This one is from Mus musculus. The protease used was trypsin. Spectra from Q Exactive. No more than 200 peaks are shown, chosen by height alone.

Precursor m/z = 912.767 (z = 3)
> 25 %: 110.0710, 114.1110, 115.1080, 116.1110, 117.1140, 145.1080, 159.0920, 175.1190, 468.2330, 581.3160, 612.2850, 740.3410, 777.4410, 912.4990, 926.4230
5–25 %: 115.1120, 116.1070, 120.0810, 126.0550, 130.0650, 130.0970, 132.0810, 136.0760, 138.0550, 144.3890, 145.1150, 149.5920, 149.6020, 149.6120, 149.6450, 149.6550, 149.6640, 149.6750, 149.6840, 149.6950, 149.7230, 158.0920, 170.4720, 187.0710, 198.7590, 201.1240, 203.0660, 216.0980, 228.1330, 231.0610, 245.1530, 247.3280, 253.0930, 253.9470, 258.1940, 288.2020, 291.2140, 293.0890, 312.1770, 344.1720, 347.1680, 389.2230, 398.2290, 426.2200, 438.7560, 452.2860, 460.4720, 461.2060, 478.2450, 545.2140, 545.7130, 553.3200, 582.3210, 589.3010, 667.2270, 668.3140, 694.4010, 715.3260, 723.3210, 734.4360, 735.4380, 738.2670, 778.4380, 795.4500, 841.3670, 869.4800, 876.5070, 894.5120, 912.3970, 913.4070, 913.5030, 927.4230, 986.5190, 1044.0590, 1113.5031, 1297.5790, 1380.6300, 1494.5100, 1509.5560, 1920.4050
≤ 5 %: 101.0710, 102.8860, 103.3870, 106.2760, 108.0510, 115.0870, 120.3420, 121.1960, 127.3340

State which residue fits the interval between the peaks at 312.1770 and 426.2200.
A gap of 114.0430 fits asparagine (N), residue mass 114.0429.

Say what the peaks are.
y1 +R (175.1190), y2 +H (312.1770), y3 +N (426.2200), y5 +GE (612.2850), y6 +Q (740.3410), y7 +W (926.4230), y10 +ANW (1297.5790), b3 +(+144.10)-HGE (468.2330), b4 +L (581.3160), b5 +I (694.4010), b6 +T (795.4500), b6^2 (398.2290), b7 +V (894.5120), y1-17 (158.0920), y6-17 (723.3210), b6-18 (777.4410), b6-18^2 (389.2230), b7-18 (876.5070), b7-18^2 (438.7560), a4 (553.3200), internal GE (187.0710), internal TV (201.1240), internal DS (203.0660), internal DD (231.0610), immonium Q (101.0710), immonium H (110.0710), immonium W (159.0920), tag ion (145.1080), reporter (114.1110), reporter (115.1080), reporter (115.1120), reporter (116.1070), reporter (116.1110), reporter (117.1140), b4 13C (582.3210), b6-18 13C (778.4380), y7 13C (927.4230)

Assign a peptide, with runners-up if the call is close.
(+144.10)-HGELITVLDDSDANWWQGENHR, firm, 99%

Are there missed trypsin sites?
Missed sites: 0.

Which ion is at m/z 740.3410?
At m/z 740.3410 the ion is y6, which denotes the last 6 residues (QGENHR), charge 1+.